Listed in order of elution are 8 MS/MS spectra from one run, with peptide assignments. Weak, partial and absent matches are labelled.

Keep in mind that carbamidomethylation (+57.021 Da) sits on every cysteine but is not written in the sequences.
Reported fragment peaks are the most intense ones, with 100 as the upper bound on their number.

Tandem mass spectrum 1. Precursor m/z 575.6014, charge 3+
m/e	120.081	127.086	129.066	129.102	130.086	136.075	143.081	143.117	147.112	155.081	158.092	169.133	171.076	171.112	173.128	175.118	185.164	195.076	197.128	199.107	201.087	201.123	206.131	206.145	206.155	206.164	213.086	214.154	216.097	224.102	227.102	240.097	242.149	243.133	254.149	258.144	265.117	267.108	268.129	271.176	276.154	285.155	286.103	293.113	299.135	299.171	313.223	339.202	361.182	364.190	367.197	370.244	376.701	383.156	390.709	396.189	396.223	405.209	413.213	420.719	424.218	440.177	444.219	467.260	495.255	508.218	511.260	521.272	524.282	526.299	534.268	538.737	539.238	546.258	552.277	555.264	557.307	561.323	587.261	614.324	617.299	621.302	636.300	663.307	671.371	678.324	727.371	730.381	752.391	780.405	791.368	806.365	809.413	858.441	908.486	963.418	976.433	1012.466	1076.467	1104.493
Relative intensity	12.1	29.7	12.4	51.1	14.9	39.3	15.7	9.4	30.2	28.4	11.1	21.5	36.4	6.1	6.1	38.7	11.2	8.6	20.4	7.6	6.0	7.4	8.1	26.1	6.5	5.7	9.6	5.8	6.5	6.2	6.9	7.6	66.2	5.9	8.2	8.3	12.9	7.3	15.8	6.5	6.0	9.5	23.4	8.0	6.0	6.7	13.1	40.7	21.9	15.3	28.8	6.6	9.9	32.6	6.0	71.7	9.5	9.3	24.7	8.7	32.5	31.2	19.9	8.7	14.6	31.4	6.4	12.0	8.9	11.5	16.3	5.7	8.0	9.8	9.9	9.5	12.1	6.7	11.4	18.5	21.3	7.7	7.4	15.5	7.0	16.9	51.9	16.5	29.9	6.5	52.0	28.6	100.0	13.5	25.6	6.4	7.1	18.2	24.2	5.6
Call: GAP(ox)GPVGPP(ox)GDP(ox)GLM(ox)GER 0.70
Observed mass: 1723.782 Da
Peak labels:
m/z 396.189: b5
m/z 791.368: y7
m/z 727.371: y7-CH4SO
m/z 175.118: y1
m/z 383.156: internal PP(ox)GD
m/z 424.218: internal P(ox)GPVG
m/z 508.218: y4
m/z 367.197: internal P(ox)GPV
m/z 1076.467: y10
m/z 286.103: internal P(ox)GD
m/z 361.182: y3
m/z 444.219: y4-CH4SO
m/z 614.324: y6-CH4SO
m/z 1012.466: y10-CH4SO
m/z 678.324: y6
m/z 534.268: b7-H2O
m/z 268.129: internal P(ox)GP
m/z 495.255: b6
m/z 129.066: b2
m/z 557.307: y5-CH4SO
m/z 521.272: internal P(ox)GPVGP
m/z 587.261: y11 2+
m/z 158.092: y1-NH3
m/z 552.277: b7
m/z 555.264: y11-CH4SO 2+
m/z 524.282: a7
m/z 467.260: a6
m/z 254.149: internal GPV
m/z 621.302: y5
m/z 963.418: y9
m/z 224.102: b3-H2O
m/z 299.135: b4
m/z 538.737: y10 2+
m/z 1104.493: b13

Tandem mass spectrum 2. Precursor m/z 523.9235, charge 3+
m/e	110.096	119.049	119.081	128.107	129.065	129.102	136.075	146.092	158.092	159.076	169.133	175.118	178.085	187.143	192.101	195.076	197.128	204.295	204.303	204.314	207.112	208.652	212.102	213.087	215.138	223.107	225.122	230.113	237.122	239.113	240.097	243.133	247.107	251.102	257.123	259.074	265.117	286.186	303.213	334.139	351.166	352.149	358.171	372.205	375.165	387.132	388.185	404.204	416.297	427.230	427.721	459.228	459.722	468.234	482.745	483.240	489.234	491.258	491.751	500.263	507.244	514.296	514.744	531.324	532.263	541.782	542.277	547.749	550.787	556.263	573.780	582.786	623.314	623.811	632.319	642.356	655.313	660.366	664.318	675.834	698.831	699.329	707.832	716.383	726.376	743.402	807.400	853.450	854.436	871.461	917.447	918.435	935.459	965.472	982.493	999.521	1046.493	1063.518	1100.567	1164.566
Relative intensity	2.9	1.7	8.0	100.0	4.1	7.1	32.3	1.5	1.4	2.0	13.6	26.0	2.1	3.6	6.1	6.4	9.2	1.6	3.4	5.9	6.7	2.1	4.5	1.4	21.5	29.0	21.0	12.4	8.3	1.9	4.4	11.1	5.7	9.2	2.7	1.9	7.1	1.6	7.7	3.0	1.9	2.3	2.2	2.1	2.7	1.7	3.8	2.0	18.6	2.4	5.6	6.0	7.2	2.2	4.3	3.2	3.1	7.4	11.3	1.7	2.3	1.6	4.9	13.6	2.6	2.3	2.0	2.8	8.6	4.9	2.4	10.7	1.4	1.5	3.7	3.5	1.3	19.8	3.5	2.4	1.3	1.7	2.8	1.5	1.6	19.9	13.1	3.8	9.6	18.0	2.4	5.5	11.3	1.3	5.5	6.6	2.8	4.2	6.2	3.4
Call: (ac)-LSYTQQM(ox)EDLKR 0.90
Calculated monoisotopic mass: 1568.7505 Da
Mass error: -1.1 ppm
Protein: Myosin-6 (Myh6, Q02566)
Species: Mus musculus
Observed mass: 1568.749 Da
Residues the ladder does not order: none
Peak labels:
m/z 128.107: a1
m/z 136.075: Y immonium
m/z 223.107: internal SY-CO
m/z 175.118: y1
m/z 215.138: a2
m/z 225.122: b2-H2O
m/z 743.402: y6-CH4SO
m/z 660.366: y5
m/z 416.297: y3
m/z 871.461: y7-CH4SO
m/z 531.324: y4
m/z 807.400: y6
m/z 230.113: internal TQ
m/z 935.459: y7
m/z 243.133: b2
m/z 582.786: y9 2+
m/z 251.102: internal SY
m/z 550.787: y9-CH4SO 2+
m/z 237.122: internal YT-CO
m/z 303.213: y2
m/z 459.722: y7-NH3 2+
m/z 265.117: internal YT
m/z 999.521: y8-CH4SO
m/z 1100.567: y9-CH4SO
m/z 459.228: y7-H2O 2+
m/z 247.107: internal YT-H2O
m/z 918.435: y7-NH3
m/z 212.102: internal TQ-H2O
m/z 1063.518: y8
m/z 388.185: b3-H2O
m/z 632.319: y10-CH4SO 2+
m/z 642.356: y5-H2O
m/z 664.318: y10 2+
m/z 1164.566: y9
m/z 489.234: b4-H2O
m/z 334.139: internal SYT-H2O
m/z 1046.493: y8-NH3
m/z 707.832: y11 2+
m/z 257.123: internal QQ
m/z 532.263: y8 2+
m/z 675.834: y11-CH4SO 2+
m/z 573.780: y9-H2O 2+
m/z 917.447: y7-H2O
m/z 507.244: b4
m/z 352.149: internal SYT
m/z 358.171: internal TQQ
m/z 468.234: y7 2+
m/z 372.205: y6-CH4SO 2+
m/z 208.652: y3 2+
m/z 404.204: y6 2+
m/z 500.263: y8-CH4SO 2+
m/z 699.329: y11-H2O 2+ iso1
m/z 286.186: y2-NH3
m/z 514.296: y4-NH3
m/z 158.092: y1-NH3
m/z 655.313: y10-H2O 2+
m/z 698.831: y11-H2O 2+

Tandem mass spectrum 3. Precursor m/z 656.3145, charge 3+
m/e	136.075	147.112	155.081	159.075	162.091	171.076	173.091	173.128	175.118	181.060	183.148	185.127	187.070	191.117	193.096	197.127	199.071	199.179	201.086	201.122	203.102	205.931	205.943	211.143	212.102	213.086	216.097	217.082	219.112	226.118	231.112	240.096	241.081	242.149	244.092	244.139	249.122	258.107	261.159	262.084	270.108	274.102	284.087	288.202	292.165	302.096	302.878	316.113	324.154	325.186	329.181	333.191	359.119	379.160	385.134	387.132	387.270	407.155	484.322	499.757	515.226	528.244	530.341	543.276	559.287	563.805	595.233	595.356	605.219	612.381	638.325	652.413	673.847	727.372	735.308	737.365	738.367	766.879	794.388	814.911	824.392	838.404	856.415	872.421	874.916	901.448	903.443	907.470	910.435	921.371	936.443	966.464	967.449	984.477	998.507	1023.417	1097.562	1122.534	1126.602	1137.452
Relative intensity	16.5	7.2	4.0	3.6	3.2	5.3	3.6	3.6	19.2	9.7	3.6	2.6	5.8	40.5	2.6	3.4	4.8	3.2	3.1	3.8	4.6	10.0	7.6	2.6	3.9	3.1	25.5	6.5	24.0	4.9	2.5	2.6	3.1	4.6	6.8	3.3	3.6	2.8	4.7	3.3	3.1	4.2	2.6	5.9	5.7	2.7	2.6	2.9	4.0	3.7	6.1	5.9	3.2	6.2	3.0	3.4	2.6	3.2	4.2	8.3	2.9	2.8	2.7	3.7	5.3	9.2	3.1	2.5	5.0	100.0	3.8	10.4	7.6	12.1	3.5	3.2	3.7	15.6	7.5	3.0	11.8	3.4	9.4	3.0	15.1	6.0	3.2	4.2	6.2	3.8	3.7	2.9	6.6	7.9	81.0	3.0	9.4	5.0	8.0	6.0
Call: no peptide assigned
Observed mass: 1965.922 Da

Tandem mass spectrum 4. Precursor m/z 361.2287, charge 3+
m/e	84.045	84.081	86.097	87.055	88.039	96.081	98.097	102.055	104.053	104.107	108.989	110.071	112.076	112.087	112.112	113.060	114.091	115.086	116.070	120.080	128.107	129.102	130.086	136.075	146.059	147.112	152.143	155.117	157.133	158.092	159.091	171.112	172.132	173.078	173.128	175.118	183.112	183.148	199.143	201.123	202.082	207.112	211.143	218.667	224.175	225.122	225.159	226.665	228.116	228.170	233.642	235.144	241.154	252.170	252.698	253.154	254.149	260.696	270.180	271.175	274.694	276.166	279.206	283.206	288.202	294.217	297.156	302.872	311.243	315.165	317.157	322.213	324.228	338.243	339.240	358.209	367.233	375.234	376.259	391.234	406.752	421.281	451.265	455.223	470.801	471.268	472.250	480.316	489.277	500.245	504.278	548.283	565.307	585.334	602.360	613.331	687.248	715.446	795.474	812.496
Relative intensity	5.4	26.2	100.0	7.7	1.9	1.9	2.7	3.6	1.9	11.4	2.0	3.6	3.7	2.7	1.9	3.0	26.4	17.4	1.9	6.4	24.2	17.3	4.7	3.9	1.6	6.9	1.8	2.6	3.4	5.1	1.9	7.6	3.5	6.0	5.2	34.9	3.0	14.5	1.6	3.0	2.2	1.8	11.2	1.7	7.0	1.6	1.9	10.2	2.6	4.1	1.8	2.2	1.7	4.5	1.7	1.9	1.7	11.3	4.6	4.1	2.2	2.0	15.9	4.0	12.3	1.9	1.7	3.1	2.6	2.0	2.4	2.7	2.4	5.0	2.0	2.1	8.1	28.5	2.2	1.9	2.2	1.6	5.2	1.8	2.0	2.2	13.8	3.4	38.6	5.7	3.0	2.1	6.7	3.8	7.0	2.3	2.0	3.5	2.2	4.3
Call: (ac)-VKPLLNSIR 0.85
Calculated monoisotopic mass: 1080.6655 Da
Mass error: -1.2 ppm
Protein: Myosin-9 (Myh9, Q8VDD5)
Species: Mus musculus
Observed mass: 1080.664 Da
Residues the ladder does not order: none
Peak labels:
m/z 86.097: L/I immonium
m/z 489.277: y4
m/z 175.118: y1
m/z 375.234: y3
m/z 114.091: a1
m/z 84.081: K-NH3 immonium
m/z 183.148: internal PL-CO
m/z 472.250: y4-NH3
m/z 288.202: y2
m/z 211.143: internal PL
m/z 367.233: b3
m/z 87.055: N immonium
m/z 602.360: y5
m/z 173.128: internal SI-CO
m/z 158.092: y1-NH3
m/z 270.180: b2
m/z 252.170: b2-H2O
m/z 812.496: y7
m/z 271.175: y2-NH3
m/z 585.334: y5-NH3
m/z 715.446: y6
m/z 480.316: b4
m/z 201.123: internal SI
m/z 183.112: internal SI-H2O
m/z 112.087: R-NH3 immonium
m/z 324.228: internal PLL
m/z 406.752: y7 2+
m/z 202.082: internal NS
m/z 471.268: y4-H2O
m/z 795.474: y7-NH3
m/z 358.209: y3-NH3
m/z 315.165: internal LNS
m/z 339.240: a3
m/z 470.801: y8 2+
m/z 253.154: b2-NH3
m/z 297.156: internal LNS-H2O

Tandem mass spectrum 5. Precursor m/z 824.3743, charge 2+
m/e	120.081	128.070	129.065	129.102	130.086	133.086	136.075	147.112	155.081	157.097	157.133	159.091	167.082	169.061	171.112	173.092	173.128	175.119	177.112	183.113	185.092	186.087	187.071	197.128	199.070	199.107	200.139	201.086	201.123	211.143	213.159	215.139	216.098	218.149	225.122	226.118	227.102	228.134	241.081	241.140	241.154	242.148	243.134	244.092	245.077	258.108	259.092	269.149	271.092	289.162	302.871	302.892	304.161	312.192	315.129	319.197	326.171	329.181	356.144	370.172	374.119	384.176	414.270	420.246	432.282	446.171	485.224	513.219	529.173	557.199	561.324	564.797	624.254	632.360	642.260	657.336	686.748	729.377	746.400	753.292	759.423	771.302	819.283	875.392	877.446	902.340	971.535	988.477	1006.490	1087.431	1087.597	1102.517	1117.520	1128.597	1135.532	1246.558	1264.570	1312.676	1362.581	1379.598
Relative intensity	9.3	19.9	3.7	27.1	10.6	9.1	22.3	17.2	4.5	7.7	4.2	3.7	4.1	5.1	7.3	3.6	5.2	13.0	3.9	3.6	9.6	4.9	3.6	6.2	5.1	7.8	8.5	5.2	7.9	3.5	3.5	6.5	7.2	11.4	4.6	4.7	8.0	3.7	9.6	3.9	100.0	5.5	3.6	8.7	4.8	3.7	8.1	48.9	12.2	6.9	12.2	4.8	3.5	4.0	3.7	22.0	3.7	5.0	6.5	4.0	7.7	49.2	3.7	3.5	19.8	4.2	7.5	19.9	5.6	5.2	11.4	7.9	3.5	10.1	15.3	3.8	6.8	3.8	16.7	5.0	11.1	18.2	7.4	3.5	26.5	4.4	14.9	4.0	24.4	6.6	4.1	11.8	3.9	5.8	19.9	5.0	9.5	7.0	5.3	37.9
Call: (+26)-LEDEEEMNAELTAK 0.85
Calculated monoisotopic mass: 1646.7345 Da
Mass error: -0.3 ppm
Observed mass: 1646.734 Da
Residues the ladder does not order: L1-E2
Peak labels:
m/z 241.154: a2
m/z 384.176: b3
m/z 269.149: b2
m/z 1379.598: y12
m/z 129.102: y1-H2O
m/z 877.446: y8
m/z 1006.490: y9
m/z 319.197: y3
m/z 513.219: b4
m/z 1135.532: y10
m/z 432.282: y4
m/z 771.302: b6
m/z 147.112: y1
m/z 746.400: y7
m/z 642.260: b5
m/z 218.149: y2
m/z 561.324: y5
m/z 130.086: y1-NH3
m/z 632.360: y6
m/z 241.081: internal EE-H2O
m/z 1264.570: y11
m/z 200.139: y2-H2O
m/z 259.092: internal EE
m/z 201.123: y2-NH3
m/z 374.119: internal EDE
m/z 485.224: a4
m/z 1087.431: b9
m/z 215.139: internal LT
m/z 197.128: internal LT-H2O
m/z 1362.581: y12-NH3
m/z 201.086: internal AE
m/z 753.292: b6-H2O
m/z 1246.558: y11-H2O
m/z 186.087: internal NA
m/z 245.077: internal ED
m/z 225.122: internal EL-H2O
m/z 155.081: internal TA-H2O
m/z 902.340: b7
m/z 446.171: internal EMNA
m/z 988.477: y9-H2O
m/z 1117.520: y10-H2O
m/z 729.377: y7-NH3
m/z 414.270: y4-H2O
m/z 315.129: internal NAE
m/z 243.134: internal EL
m/z 173.092: internal TA
m/z 624.254: b5-H2O

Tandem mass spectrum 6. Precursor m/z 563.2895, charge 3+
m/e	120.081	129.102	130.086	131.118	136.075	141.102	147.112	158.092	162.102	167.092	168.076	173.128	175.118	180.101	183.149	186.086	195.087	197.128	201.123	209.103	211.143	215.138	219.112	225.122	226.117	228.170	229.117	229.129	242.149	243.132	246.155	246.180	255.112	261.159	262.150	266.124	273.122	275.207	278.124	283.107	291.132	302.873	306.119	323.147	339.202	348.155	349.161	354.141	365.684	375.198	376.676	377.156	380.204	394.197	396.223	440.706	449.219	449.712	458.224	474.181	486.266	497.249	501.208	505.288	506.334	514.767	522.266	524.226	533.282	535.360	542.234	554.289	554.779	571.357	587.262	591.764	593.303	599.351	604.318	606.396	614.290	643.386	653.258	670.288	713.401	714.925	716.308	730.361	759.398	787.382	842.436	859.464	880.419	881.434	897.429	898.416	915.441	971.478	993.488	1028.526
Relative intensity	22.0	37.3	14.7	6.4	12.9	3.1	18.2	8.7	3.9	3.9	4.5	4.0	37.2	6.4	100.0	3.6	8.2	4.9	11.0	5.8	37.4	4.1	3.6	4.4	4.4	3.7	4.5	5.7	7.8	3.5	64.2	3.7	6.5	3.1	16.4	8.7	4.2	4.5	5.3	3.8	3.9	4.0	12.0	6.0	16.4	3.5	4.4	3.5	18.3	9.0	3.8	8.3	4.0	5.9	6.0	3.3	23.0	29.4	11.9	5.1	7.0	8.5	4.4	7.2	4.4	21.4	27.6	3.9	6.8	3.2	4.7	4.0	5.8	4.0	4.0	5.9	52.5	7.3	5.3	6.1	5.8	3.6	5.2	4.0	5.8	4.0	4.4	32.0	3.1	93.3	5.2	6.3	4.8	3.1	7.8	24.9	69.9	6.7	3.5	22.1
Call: N(deam)DKDIELSEHFLVK 0.85
Calculated monoisotopic mass: 1686.8465 Da
Mass error: +0.1 ppm
Protein: Myomesin 2 (Myom2, Q14BI5)
Species: Mus musculus
Observed mass: 1686.847 Da
Residues the ladder does not order: N1-D4, S8-E9, F11-L12
Peak labels:
m/z 129.102: y1-H2O
m/z 449.712: b8-H2O 2+
m/z 898.416: b8-H2O
m/z 120.081: F immonium
m/z 147.112: y1
m/z 130.086: y1-NH3
m/z 859.464: y7
m/z 591.764: b10 2+
m/z 842.436: y7-NH3
m/z 474.181: b4
m/z 716.308: b6
m/z 506.334: y4
m/z 587.262: b5
m/z 228.170: y2-H2O
m/z 246.180: y2
m/z 643.386: y5

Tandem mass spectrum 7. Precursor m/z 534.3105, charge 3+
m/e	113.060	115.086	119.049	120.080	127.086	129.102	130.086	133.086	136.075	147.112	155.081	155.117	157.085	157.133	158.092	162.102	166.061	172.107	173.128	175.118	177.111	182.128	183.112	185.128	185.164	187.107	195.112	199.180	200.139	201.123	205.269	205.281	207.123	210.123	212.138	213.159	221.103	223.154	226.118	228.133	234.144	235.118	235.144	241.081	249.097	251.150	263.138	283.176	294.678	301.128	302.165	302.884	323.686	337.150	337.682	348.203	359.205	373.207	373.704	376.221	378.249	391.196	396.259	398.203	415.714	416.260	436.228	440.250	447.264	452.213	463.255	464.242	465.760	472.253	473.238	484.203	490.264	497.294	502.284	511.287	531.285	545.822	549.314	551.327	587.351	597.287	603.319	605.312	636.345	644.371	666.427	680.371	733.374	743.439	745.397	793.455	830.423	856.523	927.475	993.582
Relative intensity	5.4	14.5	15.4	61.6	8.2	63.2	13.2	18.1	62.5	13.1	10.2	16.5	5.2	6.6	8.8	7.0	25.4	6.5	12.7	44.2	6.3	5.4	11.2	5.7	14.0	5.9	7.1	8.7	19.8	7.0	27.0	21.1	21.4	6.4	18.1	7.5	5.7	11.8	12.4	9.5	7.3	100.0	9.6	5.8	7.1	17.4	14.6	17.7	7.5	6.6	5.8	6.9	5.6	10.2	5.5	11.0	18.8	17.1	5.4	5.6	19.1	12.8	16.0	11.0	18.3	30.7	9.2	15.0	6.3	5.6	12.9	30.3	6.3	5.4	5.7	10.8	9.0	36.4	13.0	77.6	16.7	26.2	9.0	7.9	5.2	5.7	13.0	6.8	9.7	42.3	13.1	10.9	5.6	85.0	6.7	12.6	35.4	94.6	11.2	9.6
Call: (+26)-AGKLDPHLVLDQLR 0.85
Calculated monoisotopic mass: 1599.9097 Da
Mass error: -0.0 ppm
Observed mass: 1599.910 Da
Residues the ladder does not order: A1-G2, Q12-L13
Peak labels:
m/z 856.523: y7
m/z 743.439: y6
m/z 511.287: b5
m/z 175.118: y1
m/z 644.371: y5
m/z 497.294: y8 2+
m/z 416.260: y3
m/z 545.822: y9 2+
m/z 378.249: b4-H2O
m/z 133.086: b3-H2O 2+
m/z 283.176: b3
m/z 531.285: y4
m/z 396.259: b4
m/z 440.250: y11 3+
m/z 348.203: internal PHL
m/z 155.081: b2
m/z 993.582: y8
m/z 158.092: y1-NH3
m/z 127.086: a2
m/z 745.397: b7

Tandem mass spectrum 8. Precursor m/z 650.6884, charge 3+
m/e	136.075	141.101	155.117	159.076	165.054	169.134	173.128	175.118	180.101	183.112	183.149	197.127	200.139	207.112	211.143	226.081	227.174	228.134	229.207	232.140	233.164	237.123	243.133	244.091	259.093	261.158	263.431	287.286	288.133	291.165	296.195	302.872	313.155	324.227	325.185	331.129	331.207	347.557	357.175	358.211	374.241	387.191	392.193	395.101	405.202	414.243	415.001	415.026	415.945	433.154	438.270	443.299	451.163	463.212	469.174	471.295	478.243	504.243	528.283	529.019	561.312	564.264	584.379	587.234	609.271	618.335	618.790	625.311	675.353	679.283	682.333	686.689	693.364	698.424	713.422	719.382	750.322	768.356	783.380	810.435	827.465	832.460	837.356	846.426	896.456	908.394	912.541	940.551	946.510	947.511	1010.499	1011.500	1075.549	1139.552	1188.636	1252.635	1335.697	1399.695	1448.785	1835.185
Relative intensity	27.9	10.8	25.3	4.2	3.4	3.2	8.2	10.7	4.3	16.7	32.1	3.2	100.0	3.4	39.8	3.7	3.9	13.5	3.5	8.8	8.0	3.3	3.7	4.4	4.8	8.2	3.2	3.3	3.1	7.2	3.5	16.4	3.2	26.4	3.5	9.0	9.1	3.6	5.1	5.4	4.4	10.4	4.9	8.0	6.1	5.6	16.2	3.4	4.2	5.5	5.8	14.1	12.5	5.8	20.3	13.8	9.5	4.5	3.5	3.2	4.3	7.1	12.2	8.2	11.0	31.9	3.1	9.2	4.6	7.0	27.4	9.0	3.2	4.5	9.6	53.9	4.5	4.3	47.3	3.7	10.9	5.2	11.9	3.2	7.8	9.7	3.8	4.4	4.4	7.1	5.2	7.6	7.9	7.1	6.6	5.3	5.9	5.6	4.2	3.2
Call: NIPLLFLQ(deam)NITGFM(ox)VGR 0.90 / NIPLLFLQN(deam)ITGFM(ox)VGR 0.10
Calculated monoisotopic mass: 1949.0445 Da
Mass error: -0.6 ppm
Protein: Methylcrotonoyl-CoA carboxylase beta chain, mitochondrial (Mccc2, Q3ULD5)
Species: Mus musculus
Observed mass: 1949.043 Da
Residues the ladder does not order: N1-I2
Peak labels under the best match:
m/z 200.139: a2
m/z 719.382: y7-CH4SO
m/z 783.380: y7
m/z 618.335: y6-CH4SO
m/z 682.333: y6
m/z 324.227: internal IPL
m/z 471.295: internal PLLF
m/z 228.134: b2
m/z 584.379: internal PLLFL
m/z 175.118: y1
m/z 713.422: internal PLLFLQ(deam)
m/z 478.243: y4
m/z 625.311: y5
m/z 331.207: y3
m/z 232.140: y2
m/z 1075.549: y10-CH4SO
m/z 896.456: y8
m/z 1139.552: y10
m/z 1188.636: y11-CH4SO
m/z 1335.697: y12-CH4SO
m/z 438.270: b4
m/z 414.243: y4-CH4SO
m/z 1399.695: y12
m/z 1252.635: y11
m/z 1010.499: y9
m/z 832.460: y8-CH4SO
m/z 357.175: internal LQ(deam)N
m/z 392.193: y7 2+
m/z 698.424: b6
m/z 504.243: internal FLQ(deam)N
m/z 946.510: y9-CH4SO
m/z 374.241: internal LLF
m/z 940.551: b8
m/z 561.312: y5-CH4SO
m/z 1448.785: y13-CH4SO
m/z 325.185: b3
m/z 313.155: y5 2+

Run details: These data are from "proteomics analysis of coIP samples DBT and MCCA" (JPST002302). Origin (species): Mus musculus. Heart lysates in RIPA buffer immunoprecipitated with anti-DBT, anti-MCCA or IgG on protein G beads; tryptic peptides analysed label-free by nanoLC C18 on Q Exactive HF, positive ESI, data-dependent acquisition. The protein sample was treated with trypsin for digestion. Note that fragmentation was by HCD.